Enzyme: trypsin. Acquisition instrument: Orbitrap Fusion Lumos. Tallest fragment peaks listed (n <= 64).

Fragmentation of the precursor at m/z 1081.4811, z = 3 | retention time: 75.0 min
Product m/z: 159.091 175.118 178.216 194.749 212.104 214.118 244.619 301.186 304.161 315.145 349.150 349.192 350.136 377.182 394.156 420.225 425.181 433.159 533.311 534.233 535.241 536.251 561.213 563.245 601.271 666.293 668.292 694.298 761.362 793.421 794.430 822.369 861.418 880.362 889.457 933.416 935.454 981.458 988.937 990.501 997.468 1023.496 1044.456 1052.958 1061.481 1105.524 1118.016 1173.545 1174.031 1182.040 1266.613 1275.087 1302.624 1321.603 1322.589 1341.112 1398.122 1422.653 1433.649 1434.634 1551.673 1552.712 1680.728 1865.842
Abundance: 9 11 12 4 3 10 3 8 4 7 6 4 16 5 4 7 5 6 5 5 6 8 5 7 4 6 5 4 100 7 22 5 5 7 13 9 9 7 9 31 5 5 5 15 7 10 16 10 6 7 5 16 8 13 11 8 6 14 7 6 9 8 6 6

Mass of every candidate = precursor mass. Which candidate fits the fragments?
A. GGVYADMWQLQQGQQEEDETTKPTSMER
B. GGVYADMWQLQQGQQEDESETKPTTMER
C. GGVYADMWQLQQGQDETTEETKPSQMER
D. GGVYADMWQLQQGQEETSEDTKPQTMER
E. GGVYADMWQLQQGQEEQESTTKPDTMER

Candidate D.

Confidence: 0.99
Identified fragments:
159.091  imm. W
175.118  y1
214.118  b3
304.161  y2
315.145  int. WQ
350.136  int. YAD
377.182  b4
433.159  int. TSED
536.251  y4
561.213  int. DMWQ
563.245  b6
666.293  a7
694.298  b7
761.362  y6
880.362  b8
889.457  y7
933.416  y16^2
988.937  y17-17^2
990.501  y8
1052.958  y18-17^2
1061.481  y18^2
1105.524  y9
1118.016  y19^2
1173.545  y20-17^2
1182.040  y20^2
1275.087  y21^2
1321.603  y11
1398.122  y23^2
1422.653  y12
1433.649  y24^2
1434.634  b13
1551.673  y13
1680.728  y14
1865.842  y16